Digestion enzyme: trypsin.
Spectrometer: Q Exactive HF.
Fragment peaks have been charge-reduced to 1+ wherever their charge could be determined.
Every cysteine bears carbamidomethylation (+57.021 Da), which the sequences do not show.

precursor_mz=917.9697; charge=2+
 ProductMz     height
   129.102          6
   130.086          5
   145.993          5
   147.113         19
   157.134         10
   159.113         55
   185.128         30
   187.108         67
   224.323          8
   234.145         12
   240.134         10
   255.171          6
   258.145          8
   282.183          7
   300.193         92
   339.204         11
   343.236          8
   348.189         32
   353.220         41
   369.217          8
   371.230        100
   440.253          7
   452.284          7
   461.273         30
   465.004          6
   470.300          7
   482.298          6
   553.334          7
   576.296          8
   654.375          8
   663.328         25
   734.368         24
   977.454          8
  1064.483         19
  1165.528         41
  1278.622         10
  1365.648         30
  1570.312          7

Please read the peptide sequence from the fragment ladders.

Since the precursor at m/z 917.9697 has charge 2+, its neutral mass is 1833.925 Da.

Start at 19.018 (water plus a proton) and follow the y series from the C-terminus:
y1 147.113: +128.095 = K
y2 234.145: +87.032 = S
y3 348.189: +114.044 = N
y4 461.273: +113.084 = L/I
y5 576.296: +115.023 = D
y6 663.328: +87.032 = S
y7 734.368: +71.040 = A
y9 977.454: +243.086 = a gap consistent with D + Q, or E + N, or G + W
y10 1064.483: +87.029 = S
y11 1165.528: +101.045 = T
y12 1278.622: +113.094 = L/I
y13 1365.648: +87.026 = S
From the last y ion to the intact peptide (MH+): 469.28 = residues left unassigned

b series | from N-terminus | start H+ (1.007):
b2 187.108: +186.101 = a gap consistent with S + V
b3 300.193: +113.085 = L/I
b4 371.230: +71.037 = A
b5 470.300: +99.070 = V

That gives [186.101 Da]LAVSLTS[243.086 Da]ASDLNSK; these steps do not settle the rest. Mass does not tell L from I, so L stands for either.

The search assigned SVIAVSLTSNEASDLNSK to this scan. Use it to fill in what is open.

- SV: calculated 186.100, observed 186.101
- NE: calculated 243.086, observed 243.086
Peptide mass: 1833.932 Da (calculated).

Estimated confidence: 99%
Ion assignments: 129.102: y(1)-H2O, 130.086: y(1)-NH3, 147.113: y(1), 157.134: internal IA-CO, 159.113: a(2), 185.128: internal IA, 187.108: b(2), 234.145: y(2), 240.134: internal AVS-H2O, 258.145: internal AVS, 282.183: b(3)-H2O, 300.193: b(3), 343.236: a(4), 348.189: y(3), 353.220: b(4)-H2O, 371.230: b(4), 452.284: b(5)-H2O, 461.273: y(4), 470.300: b(5), 576.296: y(5), 663.328: y(6), 734.368: y(7), 977.454: y(9), 1064.483: y(10), 1165.528: y(11), 1278.622: y(12), 1365.648: y(13)